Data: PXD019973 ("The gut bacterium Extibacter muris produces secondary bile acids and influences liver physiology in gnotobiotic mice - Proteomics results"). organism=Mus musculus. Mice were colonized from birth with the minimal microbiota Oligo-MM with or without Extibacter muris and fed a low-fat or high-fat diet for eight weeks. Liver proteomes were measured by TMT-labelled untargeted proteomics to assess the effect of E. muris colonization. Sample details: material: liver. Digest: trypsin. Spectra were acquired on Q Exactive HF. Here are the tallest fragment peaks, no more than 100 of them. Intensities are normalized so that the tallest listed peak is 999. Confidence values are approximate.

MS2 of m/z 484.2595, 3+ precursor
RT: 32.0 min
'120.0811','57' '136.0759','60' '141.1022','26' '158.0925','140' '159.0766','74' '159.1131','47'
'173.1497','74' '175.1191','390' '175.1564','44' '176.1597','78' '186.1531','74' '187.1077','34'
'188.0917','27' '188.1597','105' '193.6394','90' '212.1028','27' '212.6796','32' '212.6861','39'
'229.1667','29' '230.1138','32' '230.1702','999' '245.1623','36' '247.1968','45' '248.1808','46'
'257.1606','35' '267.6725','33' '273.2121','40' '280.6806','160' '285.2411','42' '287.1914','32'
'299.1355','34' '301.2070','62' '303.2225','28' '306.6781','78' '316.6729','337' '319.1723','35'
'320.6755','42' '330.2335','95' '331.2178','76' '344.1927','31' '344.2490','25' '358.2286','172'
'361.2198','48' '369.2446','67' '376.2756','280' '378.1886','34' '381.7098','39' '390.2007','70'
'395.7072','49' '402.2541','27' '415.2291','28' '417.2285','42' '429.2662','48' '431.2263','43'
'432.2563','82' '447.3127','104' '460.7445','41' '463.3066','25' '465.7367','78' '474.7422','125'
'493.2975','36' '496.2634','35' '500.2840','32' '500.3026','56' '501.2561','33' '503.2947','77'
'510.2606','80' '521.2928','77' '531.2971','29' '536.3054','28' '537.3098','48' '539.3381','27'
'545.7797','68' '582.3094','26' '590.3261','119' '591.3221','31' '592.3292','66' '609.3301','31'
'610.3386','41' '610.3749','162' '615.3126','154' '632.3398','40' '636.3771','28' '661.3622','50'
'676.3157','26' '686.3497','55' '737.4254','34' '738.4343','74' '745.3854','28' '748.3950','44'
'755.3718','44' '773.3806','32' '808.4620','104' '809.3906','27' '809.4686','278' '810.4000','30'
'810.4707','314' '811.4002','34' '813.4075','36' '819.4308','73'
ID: [+229.1629]-RMDASASAASVR, near certain, 99%
Modifications: a TMT 6/10/11-plex tag on the N-terminus; Theoretical neutral mass: 1449.7561 Da; Mass error: +0.4 ppm; Explained intensity: 43%; Bond coverage: 9 of 11; From protein: Aflatoxin B1 aldehyde reductase member 2 (Akr7a2, Q8CG76); Residues: 58-69; Neutral mass: 1449.757 Da
Peak annotations:
y1-17 158.09
y1 175.12
b1^2 193.64
int ASA-18 212.10
int ASA 230.11
intact tag 230.17
y2-17 257.16
b3^2 316.67
y3-17 344.19
y3 361.22
b5^2 395.71
y4-17 415.23
b6^2 431.23
y4 432.26
b7-18^2 465.74
b7^2 474.74
b2-17 500.28
b8-18^2 501.26
y5 503.29
b8^2 510.26
b9^2 545.78
y6 590.33
b3-17 615.31
b3 632.34
y7 661.36
b4-17 686.35
y8 748.40
b5-17 773.38
y9 819.43